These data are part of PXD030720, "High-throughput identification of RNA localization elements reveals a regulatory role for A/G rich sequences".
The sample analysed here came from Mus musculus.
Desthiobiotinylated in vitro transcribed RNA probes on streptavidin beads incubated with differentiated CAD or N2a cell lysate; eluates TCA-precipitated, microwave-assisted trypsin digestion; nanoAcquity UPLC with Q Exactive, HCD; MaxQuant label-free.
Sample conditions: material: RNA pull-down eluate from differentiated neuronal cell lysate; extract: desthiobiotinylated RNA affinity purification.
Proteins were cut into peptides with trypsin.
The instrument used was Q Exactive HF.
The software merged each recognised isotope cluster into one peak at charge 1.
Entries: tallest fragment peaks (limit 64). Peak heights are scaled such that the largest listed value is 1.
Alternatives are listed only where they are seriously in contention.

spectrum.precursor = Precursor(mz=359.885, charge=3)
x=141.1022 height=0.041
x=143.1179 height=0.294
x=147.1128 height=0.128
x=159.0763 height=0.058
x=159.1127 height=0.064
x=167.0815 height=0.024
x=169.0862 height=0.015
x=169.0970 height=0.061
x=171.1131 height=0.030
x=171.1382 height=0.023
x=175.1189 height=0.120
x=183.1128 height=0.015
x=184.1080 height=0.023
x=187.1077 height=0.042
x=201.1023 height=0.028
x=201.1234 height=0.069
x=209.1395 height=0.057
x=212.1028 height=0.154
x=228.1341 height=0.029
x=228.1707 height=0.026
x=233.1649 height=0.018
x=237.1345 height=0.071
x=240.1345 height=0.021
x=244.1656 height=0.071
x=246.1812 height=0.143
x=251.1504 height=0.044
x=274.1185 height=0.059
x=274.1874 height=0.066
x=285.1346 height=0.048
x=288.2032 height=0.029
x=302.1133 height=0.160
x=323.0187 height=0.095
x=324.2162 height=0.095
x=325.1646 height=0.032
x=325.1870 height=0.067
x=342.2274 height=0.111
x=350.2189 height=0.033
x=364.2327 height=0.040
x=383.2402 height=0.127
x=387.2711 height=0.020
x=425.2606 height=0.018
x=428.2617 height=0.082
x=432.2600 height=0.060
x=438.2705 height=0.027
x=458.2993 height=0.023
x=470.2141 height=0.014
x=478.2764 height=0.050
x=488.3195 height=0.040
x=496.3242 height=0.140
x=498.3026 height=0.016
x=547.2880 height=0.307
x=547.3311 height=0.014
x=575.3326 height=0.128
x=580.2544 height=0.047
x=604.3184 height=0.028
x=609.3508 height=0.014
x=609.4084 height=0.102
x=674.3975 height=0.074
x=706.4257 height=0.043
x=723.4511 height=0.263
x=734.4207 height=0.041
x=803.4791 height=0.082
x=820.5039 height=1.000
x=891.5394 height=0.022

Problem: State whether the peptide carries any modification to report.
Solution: Modifications to report: none.

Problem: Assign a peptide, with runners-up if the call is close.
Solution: VSAPNLLHVK 0.99

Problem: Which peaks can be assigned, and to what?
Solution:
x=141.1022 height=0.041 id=?
x=143.1179 height=0.294 id=?
x=147.1128 height=0.128 id=y1
x=159.0763 height=0.058 id=SA internal
x=159.1127 height=0.064 id=a2
x=167.0815 height=0.024 id=?
x=169.0862 height=0.015 id=?
x=169.0970 height=0.061 id=b2-H2O
x=171.1131 height=0.030 id=?
x=171.1382 height=0.023 id=?
x=175.1189 height=0.120 id=?
x=183.1128 height=0.015 id=?
x=184.1080 height=0.023 id=PN-CO internal
x=187.1077 height=0.042 id=b2
x=201.1023 height=0.028 id=?
x=201.1234 height=0.069 id=?
x=209.1395 height=0.057 id=HV-CO internal
x=212.1028 height=0.154 id=PN internal
x=228.1341 height=0.029 id=NL internal
x=228.1707 height=0.026 id=y2-H2O
x=233.1649 height=0.018 id=?
x=237.1345 height=0.071 id=HV internal
x=240.1345 height=0.021 id=b3-H2O
x=244.1656 height=0.071 id=?
x=246.1812 height=0.143 id=y2
x=251.1504 height=0.044 id=LH internal
x=274.1185 height=0.059 id=?
x=274.1874 height=0.066 id=?
x=285.1346 height=0.048 id=?
x=288.2032 height=0.029 id=?
x=302.1133 height=0.160 id=?
x=323.0187 height=0.095 id=?
x=324.2162 height=0.095 id=?
x=325.1646 height=0.032 id=?
x=325.1870 height=0.067 id=PNL internal
x=342.2274 height=0.111 id=?
x=350.2189 height=0.033 id=LHV internal
x=364.2327 height=0.040 id=LLH internal
x=383.2402 height=0.127 id=y3
x=387.2711 height=0.020 id=?
x=425.2606 height=0.018 id=?
x=428.2617 height=0.082 id=?
x=432.2600 height=0.060 id=?
x=438.2705 height=0.027 id=PNLL internal
x=458.2993 height=0.023 id=?
x=470.2141 height=0.014 id=?
x=478.2764 height=0.050 id=NLLH internal
x=488.3195 height=0.040 id=?
x=496.3242 height=0.140 id=y4
x=498.3026 height=0.016 id=?
x=547.2880 height=0.307 id=?
x=547.3311 height=0.014 id=?
x=575.3326 height=0.128 id=PNLLH internal
x=580.2544 height=0.047 id=?
x=604.3184 height=0.028 id=?
x=609.3508 height=0.014 id=?
x=609.4084 height=0.102 id=y5
x=674.3975 height=0.074 id=PNLLHV internal
x=706.4257 height=0.043 id=y6-NH3
x=723.4511 height=0.263 id=y6
x=734.4207 height=0.041 id=?
x=803.4791 height=0.082 id=y7-NH3
x=820.5039 height=1.000 id=y7
x=891.5394 height=0.022 id=y8

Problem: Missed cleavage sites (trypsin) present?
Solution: Missed sites: 0.

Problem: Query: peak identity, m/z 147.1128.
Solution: The ion observed at m/z 147.1128 is y1. It represents the last residue (K), charge 1+.